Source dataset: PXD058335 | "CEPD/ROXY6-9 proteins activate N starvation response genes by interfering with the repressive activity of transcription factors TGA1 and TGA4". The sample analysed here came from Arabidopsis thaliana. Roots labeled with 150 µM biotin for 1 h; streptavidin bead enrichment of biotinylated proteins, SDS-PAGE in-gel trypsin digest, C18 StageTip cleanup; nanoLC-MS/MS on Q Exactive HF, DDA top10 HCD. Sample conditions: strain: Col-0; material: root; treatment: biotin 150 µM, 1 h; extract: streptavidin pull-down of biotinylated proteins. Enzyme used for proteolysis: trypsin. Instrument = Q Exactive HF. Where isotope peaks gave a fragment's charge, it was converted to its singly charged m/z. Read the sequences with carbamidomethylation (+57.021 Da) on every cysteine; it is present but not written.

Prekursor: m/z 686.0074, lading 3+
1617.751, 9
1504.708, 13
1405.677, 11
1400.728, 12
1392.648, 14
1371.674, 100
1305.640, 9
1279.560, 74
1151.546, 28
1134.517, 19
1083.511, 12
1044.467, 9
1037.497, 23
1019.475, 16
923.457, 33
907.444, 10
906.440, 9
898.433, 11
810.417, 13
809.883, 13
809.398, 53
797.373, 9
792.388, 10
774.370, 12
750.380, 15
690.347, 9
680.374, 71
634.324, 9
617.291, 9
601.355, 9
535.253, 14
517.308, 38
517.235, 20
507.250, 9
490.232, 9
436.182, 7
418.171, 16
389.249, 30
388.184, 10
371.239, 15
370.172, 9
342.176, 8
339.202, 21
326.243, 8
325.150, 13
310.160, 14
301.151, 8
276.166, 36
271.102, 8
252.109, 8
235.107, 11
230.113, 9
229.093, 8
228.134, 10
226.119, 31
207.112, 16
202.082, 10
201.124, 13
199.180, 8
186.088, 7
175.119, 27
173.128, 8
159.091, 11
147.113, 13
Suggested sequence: FSNSVVTGLNNNEYQITR
Assignment confidence: very strong
PTMs: none | Mass error: -0.9 ppm | Share of listed intensity explained: 48% | Measured neutral mass: 2055.000 Da | Order not shown by the fragments: F1-S2, N3-S4, T7-G8, N12-E13
Peak labels: y(1) 175.119, y(2) 276.166, y(3) 389.249, y(4) 517.308, y(5) 680.374, y(7) 923.457, y(8) 1037.497, y(9) 1151.546, b(2) 235.107, b(4) 436.182, b(5) 535.253, b(6) 634.324, b(8) 792.388, y(3)-H2O 371.239, y(7)-NH3 906.440, y(9)-NH3 1134.517, y(12)-NH3 1405.677, b(4)-H2O 418.171, b(5)-H2O 517.235, b(6)-NH3 617.291, b(8)-H2O 774.370, a(2) 207.112, internal-VT-CO 173.128, internal-VT 201.124, internal-SN 202.082, internal-LN 228.134, internal-NN 229.093, internal-NSV 301.151, internal-LNN 342.176, internal-SNSV 388.184